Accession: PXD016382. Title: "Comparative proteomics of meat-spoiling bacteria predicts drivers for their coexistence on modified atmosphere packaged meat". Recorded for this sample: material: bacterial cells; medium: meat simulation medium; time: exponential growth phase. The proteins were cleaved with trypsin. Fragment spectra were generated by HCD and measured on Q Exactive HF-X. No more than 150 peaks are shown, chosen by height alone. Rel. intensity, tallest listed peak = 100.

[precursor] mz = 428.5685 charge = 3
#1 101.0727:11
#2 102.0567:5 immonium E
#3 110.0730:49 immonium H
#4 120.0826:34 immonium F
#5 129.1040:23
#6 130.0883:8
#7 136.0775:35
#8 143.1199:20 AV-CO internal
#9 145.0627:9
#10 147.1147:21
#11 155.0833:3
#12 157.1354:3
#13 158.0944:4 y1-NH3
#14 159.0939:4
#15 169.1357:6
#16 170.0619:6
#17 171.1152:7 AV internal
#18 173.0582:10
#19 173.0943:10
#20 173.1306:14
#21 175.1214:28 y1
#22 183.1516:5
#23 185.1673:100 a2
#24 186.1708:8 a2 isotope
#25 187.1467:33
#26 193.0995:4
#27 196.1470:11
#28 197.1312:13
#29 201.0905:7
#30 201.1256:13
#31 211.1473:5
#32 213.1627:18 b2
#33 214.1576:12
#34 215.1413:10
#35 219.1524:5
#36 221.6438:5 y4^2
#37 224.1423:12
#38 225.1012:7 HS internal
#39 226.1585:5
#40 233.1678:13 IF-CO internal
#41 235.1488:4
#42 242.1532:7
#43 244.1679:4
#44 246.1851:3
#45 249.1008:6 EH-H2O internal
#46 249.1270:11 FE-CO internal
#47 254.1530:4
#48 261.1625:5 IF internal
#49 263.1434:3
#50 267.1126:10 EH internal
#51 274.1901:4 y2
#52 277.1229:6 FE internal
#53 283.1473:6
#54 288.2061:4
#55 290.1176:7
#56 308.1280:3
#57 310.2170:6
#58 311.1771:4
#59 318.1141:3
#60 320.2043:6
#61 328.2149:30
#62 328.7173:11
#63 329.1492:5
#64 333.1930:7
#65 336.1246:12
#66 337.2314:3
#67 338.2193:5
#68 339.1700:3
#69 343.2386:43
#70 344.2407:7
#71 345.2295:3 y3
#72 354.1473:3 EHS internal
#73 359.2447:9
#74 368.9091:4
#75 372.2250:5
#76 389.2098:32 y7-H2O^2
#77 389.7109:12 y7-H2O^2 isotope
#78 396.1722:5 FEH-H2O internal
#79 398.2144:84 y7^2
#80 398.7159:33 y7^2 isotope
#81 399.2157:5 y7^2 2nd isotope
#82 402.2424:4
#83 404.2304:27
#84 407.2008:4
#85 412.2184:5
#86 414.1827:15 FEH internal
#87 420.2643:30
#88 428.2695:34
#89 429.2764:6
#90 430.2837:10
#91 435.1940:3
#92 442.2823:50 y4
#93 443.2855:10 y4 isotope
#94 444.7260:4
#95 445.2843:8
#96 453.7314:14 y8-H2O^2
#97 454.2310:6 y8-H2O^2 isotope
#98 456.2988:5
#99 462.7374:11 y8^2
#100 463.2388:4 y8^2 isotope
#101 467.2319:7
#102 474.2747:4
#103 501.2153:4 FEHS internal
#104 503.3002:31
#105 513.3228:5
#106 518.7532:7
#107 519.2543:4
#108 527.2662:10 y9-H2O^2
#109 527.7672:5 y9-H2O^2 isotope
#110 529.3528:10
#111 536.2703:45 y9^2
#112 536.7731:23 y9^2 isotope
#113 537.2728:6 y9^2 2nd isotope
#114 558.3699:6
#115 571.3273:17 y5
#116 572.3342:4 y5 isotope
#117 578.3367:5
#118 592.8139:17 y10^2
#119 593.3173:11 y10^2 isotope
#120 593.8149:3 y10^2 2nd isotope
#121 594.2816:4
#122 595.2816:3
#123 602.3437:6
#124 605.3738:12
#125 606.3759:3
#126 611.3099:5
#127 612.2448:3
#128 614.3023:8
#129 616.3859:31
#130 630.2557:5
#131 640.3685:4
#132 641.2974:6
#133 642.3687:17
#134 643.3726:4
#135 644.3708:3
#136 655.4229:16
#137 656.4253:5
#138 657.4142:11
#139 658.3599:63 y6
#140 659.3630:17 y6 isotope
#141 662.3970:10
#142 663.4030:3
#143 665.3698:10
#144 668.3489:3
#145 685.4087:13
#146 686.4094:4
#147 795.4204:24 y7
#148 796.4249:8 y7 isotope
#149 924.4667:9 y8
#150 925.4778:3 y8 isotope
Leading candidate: VIFEHSEPAVR (99%)
Elemental formula: C58H90N16O17 | Monoisotopic mass: 1282.6670 Da | Precursor error: +13.0 ppm | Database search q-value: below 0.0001
Likely interfering peptide: QLIVATGR [z=2] - b2 242.1532, y3 333.1930, y4 404.2304, y5 503.3002, y6 616.3859